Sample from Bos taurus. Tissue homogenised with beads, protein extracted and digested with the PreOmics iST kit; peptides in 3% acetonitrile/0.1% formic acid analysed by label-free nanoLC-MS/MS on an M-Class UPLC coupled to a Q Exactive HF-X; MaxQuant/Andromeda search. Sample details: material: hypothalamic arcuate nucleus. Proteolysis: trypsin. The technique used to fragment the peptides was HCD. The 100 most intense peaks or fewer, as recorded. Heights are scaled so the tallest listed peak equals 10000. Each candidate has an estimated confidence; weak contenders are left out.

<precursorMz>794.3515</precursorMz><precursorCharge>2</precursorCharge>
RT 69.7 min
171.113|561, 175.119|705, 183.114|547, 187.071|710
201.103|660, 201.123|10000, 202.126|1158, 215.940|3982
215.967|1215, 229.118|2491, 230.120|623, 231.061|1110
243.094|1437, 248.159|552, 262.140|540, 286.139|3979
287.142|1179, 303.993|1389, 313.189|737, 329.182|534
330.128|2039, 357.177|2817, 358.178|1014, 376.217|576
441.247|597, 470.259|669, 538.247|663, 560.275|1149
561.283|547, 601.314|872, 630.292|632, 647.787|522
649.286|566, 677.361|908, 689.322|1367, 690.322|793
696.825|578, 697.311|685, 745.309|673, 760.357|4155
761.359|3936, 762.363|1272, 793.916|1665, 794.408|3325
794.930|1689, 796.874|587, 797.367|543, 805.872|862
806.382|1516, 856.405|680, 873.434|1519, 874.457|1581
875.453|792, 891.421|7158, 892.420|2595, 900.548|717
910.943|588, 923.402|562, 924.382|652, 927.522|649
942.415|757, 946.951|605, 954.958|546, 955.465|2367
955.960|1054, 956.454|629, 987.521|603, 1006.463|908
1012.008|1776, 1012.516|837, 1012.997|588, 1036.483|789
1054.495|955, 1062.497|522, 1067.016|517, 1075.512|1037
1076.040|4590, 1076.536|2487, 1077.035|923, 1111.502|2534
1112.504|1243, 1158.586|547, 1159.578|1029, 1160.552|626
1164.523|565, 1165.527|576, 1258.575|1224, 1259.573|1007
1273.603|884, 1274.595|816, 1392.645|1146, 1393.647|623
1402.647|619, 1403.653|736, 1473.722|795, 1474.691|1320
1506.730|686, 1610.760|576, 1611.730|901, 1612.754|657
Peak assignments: [(262.14, "y2"), (538.25, "y4"), (891.42, "y7"), (1054.50, "y8"), (1111.50, "y9"), (1258.58, "y10"), (231.06, "b2"), (330.13, "b3"), (649.29, "y5-NH3"), (1036.48, "y8-H2O"), (892.42, "y7 M+1"), (1112.50, "y9 M+1"), (1259.57, "y10 M+1")]
Sequence: DDVFGYPQQFEDK
Confidence: near certain, 99%
Modified residues: none
Calculated mass: 1586.6889 Da
Matched intensity: 17%
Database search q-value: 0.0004
Measured neutral mass: 1586.688 Da